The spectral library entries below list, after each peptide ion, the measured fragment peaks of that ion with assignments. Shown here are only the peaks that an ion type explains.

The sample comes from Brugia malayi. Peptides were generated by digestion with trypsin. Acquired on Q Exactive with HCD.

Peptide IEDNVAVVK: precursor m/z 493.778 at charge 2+
102.055;15 immonium E
129.102;25 y1-H2O
130.086;22 y1-NH3
143.117;14 int. VA-CO
147.112;38 y1
171.112;19 int. VA
215.138;89 a2
225.122;7 b2-H2O
230.076;48 int. DN
243.133;47 b2
246.180;27 y2
329.144;42 int. DNV
341.107;24 int. EDN-H2O
345.249;15 y3
359.118;6 int. EDN
400.181;28 int. DNVA
416.286;25 y4
515.355;6 y5
629.397;6 y6
744.422;100 y7
873.464;72 y8
ID confidence: very strong

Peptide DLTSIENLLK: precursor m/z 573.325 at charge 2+
102.055;3 immonium E
129.102;3 y1-H2O
147.112;10 y1
201.122;100 a2
229.117;27 b2
243.133;3 int. IE
244.092;3 int. EN
260.196;9 y2
312.155;3 b3-H2O
330.165;3 b3
357.174;4 int. IEN
373.278;2 y3
399.185;3 b4-H2O
487.321;3 y4
564.316;10 parent-H2O 2+
616.362;14 y5
729.451;5 y6
816.477;16 y7
917.521;23 y8
ID confidence: very strong

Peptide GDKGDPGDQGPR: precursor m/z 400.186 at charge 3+
101.071;21 immonium Q
112.087;11 immonium R-NH3
127.086;20 int. PG-CO
155.081;16 int. PG
158.092;20 y1-NH3
173.055;13 b2
175.118;56 y1
255.144;32 y2-NH3
270.107;27 int. GDP
272.170;30 y2
283.139;18 b3-H2O
285.628;11 b6 2+
301.149;26 b3
312.165;17 y3-NH3
314.139;11 b7 2+
329.192;86 y3
340.160;16 b4-H2O
358.170;14 b4
439.239;10 y4-H2O
440.223;46 y4-NH3
455.187;18 b5-H2O
457.250;61 y4
473.197;100 b5
572.276;24 y5
627.271;24 b7
629.299;13 y6
742.297;11 b8
ID confidence: very strong

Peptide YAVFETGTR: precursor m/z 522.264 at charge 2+
102.055;3 immonium E
112.087;3 immonium R-NH3
120.081;32 immonium F
136.075;100 immonium Y
158.092;10 y1-NH3
159.076;3 int. TG
175.118;14 y1
207.112;56 a2
219.149;11 int. VF-CO
235.107;48 b2
247.144;4 int. VF
249.123;5 int. FE-CO
259.139;4 y2-NH3
277.117;6 int. FE
333.187;5 y3
334.174;5 b3
417.207;4 y4-NH3
434.234;22 y4
545.265;3 y5-H2O
563.276;22 y5
710.344;49 y6
809.412;31 y7
880.450;13 y8
ID confidence: very strong